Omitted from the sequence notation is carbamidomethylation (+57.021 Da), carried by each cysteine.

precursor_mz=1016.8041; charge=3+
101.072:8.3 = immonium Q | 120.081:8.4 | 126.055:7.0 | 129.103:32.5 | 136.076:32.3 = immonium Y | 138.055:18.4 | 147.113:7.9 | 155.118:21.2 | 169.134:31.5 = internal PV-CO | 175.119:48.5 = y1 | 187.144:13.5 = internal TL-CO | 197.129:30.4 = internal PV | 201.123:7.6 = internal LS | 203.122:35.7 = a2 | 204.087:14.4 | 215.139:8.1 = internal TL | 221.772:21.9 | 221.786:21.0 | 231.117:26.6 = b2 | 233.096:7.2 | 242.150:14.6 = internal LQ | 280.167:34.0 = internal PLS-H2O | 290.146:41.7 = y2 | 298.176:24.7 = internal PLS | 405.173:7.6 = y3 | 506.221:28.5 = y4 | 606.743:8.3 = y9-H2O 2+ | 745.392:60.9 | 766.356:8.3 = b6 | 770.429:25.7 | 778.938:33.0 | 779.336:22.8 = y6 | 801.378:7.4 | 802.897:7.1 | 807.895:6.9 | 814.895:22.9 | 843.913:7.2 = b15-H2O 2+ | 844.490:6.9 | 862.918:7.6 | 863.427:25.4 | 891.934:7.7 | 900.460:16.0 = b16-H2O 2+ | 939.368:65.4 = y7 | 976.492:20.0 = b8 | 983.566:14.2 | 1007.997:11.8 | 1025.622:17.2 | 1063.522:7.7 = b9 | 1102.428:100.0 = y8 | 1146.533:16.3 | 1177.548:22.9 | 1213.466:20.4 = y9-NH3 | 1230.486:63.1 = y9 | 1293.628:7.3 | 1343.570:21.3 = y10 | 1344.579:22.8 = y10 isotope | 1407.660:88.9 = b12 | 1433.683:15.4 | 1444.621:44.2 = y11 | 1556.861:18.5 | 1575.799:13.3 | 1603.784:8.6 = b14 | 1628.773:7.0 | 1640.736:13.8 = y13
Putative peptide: VMYTDRPLSQTDPVTLQYCCLTDDR via the M+1 peak
Confidence: fairly high, 90%
Other possibilities: none close
PTMs: only the fixed ones
Formula: C128H203N35O45S3
Calculated monoisotopic mass: 3046.3834 Da
Cleavages seen: 15 of 24
Protein: 3'-5' exoribonuclease HELZ2 (HELZ2, Q9BYK8)
Stretches of unproven order: V1-M2, Y3-R6, P7-L8, Q10-D12, P13-V14, C20-L21

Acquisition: In terms of species, the sample is from Homo sapiens. Protease for the digest: trypsin. Frag. method: HCD.